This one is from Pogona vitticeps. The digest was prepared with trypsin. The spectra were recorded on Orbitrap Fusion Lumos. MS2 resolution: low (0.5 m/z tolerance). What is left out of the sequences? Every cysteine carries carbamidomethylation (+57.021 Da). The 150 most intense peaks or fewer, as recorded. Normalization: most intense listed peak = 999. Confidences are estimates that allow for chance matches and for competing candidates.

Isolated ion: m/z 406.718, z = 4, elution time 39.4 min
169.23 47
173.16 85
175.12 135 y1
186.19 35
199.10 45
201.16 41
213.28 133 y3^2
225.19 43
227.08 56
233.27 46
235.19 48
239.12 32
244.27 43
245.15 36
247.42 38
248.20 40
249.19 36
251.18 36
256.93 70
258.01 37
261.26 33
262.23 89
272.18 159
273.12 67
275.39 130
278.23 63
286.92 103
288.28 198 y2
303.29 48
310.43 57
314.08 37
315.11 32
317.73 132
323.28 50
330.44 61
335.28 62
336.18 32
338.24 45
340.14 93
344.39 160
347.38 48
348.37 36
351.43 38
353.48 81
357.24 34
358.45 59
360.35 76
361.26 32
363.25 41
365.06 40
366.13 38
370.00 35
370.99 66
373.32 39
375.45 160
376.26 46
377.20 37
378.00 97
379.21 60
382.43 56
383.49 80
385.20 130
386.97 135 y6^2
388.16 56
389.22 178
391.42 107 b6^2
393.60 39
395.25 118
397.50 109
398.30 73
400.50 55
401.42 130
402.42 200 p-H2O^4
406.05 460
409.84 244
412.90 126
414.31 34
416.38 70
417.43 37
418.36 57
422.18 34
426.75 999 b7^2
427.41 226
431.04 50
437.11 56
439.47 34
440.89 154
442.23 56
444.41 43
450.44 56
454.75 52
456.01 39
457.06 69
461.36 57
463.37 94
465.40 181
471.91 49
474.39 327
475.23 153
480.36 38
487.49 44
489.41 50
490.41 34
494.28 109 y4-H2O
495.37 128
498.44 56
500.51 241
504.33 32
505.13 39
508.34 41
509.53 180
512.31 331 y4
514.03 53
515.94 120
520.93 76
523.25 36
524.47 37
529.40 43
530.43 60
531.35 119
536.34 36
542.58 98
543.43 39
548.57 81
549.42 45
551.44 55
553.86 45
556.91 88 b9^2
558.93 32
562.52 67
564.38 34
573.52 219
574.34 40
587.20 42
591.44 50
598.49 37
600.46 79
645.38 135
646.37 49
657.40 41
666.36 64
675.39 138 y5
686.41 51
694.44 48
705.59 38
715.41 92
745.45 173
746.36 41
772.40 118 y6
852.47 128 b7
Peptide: HKRPDFAPYSHLR [almost certain, 99%]
Modified residues: none; Elemental formula: C74H110N24O18; Calculated mass: 1622.8430 Da